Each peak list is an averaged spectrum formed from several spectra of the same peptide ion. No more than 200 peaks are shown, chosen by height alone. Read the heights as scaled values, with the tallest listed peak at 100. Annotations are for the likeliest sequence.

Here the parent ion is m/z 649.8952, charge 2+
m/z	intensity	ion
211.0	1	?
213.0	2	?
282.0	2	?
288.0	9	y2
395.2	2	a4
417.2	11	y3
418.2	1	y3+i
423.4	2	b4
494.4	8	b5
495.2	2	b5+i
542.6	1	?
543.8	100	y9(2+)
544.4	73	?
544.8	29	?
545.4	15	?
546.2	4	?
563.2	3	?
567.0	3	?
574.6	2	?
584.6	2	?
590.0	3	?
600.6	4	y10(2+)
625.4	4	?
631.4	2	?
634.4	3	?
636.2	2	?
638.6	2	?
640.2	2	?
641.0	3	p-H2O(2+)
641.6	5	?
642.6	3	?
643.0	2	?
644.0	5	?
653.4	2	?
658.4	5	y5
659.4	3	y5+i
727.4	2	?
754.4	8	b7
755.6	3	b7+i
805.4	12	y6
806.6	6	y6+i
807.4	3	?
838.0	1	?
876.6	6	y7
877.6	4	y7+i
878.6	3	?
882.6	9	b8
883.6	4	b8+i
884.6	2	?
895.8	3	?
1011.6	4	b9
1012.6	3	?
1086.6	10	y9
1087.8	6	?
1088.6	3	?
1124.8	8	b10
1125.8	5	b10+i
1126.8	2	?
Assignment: VLPLAFLQELR [0.99]
Mods: none
Formula: C62H103N15O15
Theoretical neutral mass: 1297.7758 Da
Cleavages seen: 9 of 10
Stretches of unproven order: P3-L4

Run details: The sample derives from Danio rerio. Precursors were fragmented using CID. The fragment scans are low resolution (about ±0.5 m/z).